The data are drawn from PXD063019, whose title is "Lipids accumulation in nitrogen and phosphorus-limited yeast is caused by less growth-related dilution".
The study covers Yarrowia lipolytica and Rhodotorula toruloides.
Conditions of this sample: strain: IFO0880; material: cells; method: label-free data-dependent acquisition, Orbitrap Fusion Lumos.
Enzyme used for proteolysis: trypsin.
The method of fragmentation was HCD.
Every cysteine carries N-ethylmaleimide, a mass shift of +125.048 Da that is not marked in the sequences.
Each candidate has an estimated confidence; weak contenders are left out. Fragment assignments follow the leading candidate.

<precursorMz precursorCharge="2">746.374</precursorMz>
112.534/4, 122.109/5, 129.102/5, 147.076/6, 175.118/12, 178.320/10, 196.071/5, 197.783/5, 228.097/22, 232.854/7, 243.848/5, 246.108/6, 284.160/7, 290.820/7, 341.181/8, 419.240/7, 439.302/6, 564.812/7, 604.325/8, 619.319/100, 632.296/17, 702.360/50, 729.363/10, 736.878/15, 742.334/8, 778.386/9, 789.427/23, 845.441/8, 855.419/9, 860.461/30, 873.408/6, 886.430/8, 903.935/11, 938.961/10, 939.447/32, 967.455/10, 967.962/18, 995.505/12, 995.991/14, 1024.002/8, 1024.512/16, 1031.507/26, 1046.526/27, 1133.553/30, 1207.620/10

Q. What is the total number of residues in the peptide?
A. The peptide is 15 residues long.

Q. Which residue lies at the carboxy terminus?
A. Residue: arginine (R).

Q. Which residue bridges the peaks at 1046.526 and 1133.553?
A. The match is serine (S): gap 87.027, residue mass 87.032.

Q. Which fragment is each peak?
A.
y1	175.118
b3-18	228.097
b3	246.108
b4-18	341.181
y5	619.319
b9-18	742.334
y7	789.427
b10-18	855.419
y8	860.461
y10	1046.526
y11	1133.553

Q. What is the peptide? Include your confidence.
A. ASSLSGEAGLPPYSR (99%)